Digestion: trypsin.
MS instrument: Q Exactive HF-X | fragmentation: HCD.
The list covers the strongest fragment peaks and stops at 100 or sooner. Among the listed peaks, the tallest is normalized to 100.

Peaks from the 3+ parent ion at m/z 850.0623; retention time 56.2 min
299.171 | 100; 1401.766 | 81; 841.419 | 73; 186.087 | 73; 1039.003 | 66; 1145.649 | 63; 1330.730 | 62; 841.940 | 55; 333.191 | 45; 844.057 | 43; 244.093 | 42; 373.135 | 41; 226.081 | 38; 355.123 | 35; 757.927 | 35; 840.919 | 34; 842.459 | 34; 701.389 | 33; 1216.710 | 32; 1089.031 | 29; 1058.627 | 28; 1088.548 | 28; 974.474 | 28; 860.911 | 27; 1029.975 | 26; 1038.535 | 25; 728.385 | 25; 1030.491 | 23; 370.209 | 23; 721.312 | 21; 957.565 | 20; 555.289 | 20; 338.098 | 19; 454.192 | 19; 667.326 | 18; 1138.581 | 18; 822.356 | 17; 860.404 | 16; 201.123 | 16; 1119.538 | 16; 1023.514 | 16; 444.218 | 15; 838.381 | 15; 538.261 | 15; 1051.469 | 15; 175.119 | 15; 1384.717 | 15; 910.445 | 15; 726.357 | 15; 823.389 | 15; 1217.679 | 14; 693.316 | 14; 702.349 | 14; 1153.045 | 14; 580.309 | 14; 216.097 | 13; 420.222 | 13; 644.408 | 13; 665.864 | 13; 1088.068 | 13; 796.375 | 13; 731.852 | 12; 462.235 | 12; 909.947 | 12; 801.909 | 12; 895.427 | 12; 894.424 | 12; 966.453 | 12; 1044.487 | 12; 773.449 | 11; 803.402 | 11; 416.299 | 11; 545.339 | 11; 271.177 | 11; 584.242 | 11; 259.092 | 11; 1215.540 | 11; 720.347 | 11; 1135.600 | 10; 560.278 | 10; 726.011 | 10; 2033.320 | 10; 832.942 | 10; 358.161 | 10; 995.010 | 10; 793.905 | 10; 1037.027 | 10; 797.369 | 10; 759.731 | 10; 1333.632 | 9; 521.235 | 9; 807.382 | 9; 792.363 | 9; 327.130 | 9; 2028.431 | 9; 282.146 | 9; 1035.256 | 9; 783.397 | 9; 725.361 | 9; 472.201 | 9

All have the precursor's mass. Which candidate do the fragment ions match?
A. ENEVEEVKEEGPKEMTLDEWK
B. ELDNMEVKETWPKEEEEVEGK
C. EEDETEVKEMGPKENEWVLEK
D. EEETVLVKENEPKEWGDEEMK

A, peptide ENEVEEVKEEGPKEMTLDEWK. Counting the matched b and y ions gives 17 for A, 3 for B, 2 for C and 2 for D.

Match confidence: 99%
Peak labels:
- 1039.003: y17²⁺
- 333.191: y2
- 844.057: precursor-H2O³⁺
- 244.093: b2
- 373.135: b3
- 226.081: b2-H2O
- 355.123: b3-H2O
- 1088.548: y18²⁺
- 974.474: y16²⁺
- 860.911: y14²⁺ isotope
- 1029.975: y17-H2O²⁺
- 1030.491: y17-NH3²⁺
- 454.192: b4-H2O
- 667.326: y11²⁺
- 860.404: y14²⁺
- 444.218: y3-H2O
- 1051.469: y8
- 910.445: y15²⁺ isotope
- 1153.045: y19²⁺
- 216.097: a2
- 796.375: y13²⁺
- 731.852: y12²⁺
- 462.235: y3
- 909.947: y15²⁺
- 1215.540: b10
- 358.161: int EVE
- 1333.632: y11
- 472.201: b4
Likely also present: NAIANASTLAEVERLK (2+), giving b2 186.087, b3 299.171, b4 370.209, y3 416.299, y4 545.339, b6 555.289, y5 644.408, y6 773.449, y9 1058.627, y10 1145.649, y12 1330.730, y13 1401.766